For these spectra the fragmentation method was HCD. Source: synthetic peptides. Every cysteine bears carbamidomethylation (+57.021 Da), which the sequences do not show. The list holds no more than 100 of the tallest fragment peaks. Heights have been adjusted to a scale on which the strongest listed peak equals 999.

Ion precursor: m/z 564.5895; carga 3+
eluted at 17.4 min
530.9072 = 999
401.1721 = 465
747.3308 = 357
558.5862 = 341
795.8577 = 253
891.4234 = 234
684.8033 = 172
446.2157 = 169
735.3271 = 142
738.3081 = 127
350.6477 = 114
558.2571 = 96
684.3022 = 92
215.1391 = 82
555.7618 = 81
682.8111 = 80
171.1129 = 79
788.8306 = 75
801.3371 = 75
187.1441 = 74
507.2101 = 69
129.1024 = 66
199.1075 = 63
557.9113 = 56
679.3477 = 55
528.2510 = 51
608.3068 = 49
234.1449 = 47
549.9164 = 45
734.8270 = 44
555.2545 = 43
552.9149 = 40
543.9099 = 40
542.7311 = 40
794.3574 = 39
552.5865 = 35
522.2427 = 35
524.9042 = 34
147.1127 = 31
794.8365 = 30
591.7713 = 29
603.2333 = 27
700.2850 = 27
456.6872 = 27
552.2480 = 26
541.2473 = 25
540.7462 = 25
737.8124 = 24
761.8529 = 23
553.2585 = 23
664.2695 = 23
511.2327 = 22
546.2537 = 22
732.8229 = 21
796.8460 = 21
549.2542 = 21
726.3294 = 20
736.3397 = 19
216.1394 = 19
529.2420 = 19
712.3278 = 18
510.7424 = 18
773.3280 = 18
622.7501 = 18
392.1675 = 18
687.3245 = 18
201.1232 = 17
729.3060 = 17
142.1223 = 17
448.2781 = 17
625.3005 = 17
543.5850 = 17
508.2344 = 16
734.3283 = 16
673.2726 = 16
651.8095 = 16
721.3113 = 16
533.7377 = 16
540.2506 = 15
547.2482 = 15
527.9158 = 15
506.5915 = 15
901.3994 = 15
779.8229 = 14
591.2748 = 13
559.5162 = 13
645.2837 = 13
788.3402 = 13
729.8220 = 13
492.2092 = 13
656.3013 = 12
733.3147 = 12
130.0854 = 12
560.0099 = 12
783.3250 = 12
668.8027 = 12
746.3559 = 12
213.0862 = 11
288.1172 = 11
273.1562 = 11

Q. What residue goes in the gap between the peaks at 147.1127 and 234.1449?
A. Observed 87.0322, residue mass 87.0320, matched to serine (S).

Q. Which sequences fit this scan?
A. TPEDRSDPDACTISK - confident

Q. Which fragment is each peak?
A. 129.1024 = y1-H2O; 130.0854 = y1-NH3; 147.1127 = y1; 171.1129 = a2; 187.1441 = int TI-CO; 199.1075 = b2; 201.1232 = int IS; 213.0862 = int DP; 215.1391 = int TI; 234.1449 = y2; 392.1675 = b7-H2O++; 401.1721 = b7++; 446.2157 = y8++; 448.2781 = y4; 507.2101 = b9++; 530.9072 = y14+++; 542.7311 = b10++; 547.2482 = y10++; 558.5862 = precursor-H2O+++; 591.2748 = y5-NH3; 608.3068 = y5; 622.7501 = b11++; 625.3005 = y11++; 664.2695 = b12-H2O++; 673.2726 = b12++; 679.3477 = y6; 682.8111 = y12++; 700.2850 = int PEDRSD; 747.3308 = y13++; 773.3280 = b14++; 783.3250 = b7-H2O; 795.8577 = y14++; 801.3371 = b7; 891.4234 = y8